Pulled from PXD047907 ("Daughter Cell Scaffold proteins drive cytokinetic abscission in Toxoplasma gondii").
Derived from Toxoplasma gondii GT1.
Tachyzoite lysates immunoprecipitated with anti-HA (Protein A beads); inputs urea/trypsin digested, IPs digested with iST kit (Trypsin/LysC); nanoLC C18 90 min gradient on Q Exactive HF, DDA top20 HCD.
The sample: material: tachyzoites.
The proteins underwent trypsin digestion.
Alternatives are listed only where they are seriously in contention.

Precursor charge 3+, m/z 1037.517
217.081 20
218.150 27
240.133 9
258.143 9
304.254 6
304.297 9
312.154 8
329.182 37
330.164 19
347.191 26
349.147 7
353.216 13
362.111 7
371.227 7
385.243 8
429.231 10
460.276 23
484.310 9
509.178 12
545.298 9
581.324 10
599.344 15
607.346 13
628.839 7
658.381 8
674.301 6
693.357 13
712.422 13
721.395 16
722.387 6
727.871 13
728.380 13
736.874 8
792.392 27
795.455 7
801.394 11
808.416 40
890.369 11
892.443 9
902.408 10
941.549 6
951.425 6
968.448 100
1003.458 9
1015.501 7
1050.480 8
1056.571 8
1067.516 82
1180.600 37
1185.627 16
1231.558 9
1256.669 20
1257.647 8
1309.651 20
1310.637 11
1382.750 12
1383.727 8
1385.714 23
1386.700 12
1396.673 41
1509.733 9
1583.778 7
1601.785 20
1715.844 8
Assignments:
218.150: y2
347.191: y3
460.276: y4
607.346: y5
721.395: y6
808.416: y7
968.448: y8
1067.516: y9
1180.600: y10
1309.651: y11
1396.673: y12
258.143: b3
371.227: b4
484.310: b5
599.344: b6
712.422: b7
1185.627: b11
1256.669: b12
628.839: b12 2+
1385.714: b13
693.357: b13 2+
736.874: b14 2+
1601.785: b15
801.394: b15 2+
329.182: y3-H2O
330.164: y3-NH3
951.425: y8-NH3
1050.480: y9-NH3
240.133: b3-H2O
353.216: b4-H2O
581.324: b6-H2O
795.455: b8-H2O
727.871: b14-H2O 2+
1583.778: b15-H2O
792.392: b15-H2O 2+
892.443: b17-H2O 2+
217.081: int ES
349.147: int SNF
362.111: int C[Carbamidomethyl]SN
385.243: int ASLL
429.231: int SLLD
509.178: int C[Carbamidomethyl]SNF
728.380: b14-H2O 2+ isotope
Match: VASLLDITKDEAESEISELVC[Carbamidomethyl]SNFIEAK
Estimated confidence: very high, 99%
Modified residues: carbamidomethylation on C21
Elemental formula: C134H220N32O50S
Theoretical neutral mass: 3109.5377 Da
Matched intensity: 82%
Bond coverage: 21 of 27
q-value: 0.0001
Protein match: Putative 26s proteasome subunit p55 (TGGT1_261210, A0A125YZG8)
Residues: 395-422
Taxon: Toxoplasma gondii
Measured neutral mass: 3109.529 Da
Residues whose order the peaks leave open: V1-S3, T8-E11, A27-K28